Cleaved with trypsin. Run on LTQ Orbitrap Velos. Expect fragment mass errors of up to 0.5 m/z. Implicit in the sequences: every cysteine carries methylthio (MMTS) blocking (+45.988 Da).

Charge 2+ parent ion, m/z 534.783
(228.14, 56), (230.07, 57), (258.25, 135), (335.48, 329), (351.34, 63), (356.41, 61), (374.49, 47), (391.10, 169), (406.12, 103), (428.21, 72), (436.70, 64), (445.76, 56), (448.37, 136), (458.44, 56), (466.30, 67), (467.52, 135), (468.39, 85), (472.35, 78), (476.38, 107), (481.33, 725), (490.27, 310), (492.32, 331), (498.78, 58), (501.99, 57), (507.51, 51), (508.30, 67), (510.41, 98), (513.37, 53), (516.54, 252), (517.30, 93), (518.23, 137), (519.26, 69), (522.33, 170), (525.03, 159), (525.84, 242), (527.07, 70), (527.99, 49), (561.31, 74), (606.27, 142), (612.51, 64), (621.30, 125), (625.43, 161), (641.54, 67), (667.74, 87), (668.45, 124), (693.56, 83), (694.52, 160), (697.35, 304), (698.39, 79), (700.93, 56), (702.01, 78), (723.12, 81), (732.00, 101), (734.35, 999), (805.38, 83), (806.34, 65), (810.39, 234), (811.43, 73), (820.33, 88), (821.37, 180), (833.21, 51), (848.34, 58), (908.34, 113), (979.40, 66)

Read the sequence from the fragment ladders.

The precursor ion (m/z 534.783, charge 2+) has a neutral mass of 1067.551 Da.

The b series goes from the N-terminus, and its starting value is a proton (1.007):
b? 508.30: +507.29 = a gap that this step does not resolve
b? 621.30: +113.00 = L/I
b? 734.35: +113.05 = L/I
b? 821.37: +87.02 = S
b? 908.34: +86.97 = S
b? 979.40: +71.06 = A
The whole peptide (MH+ - H2O) lies 71.15 above the last b ion, matching A

What the steps support is (507.29 Da)LLSSAA; they leave the rest open. Mass does not tell L from I, so L stands for either.

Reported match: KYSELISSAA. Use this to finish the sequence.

Gap 507.29 -> KYSE (507.233)
Calculated mass 1067.550 Da; observed 1067.551 Da.

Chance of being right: 0.98
Peak annotations:
230.07 → y3-H2O
351.34 → a3
448.37 → y5
490.27 → b4-H2O or b9(2+)
508.30 → b4
525.84 → precursor-H2O(2+)
561.31 → y6
621.30 → b5
734.35 → b6
821.37 → b7
908.34 → b8
979.40 → b9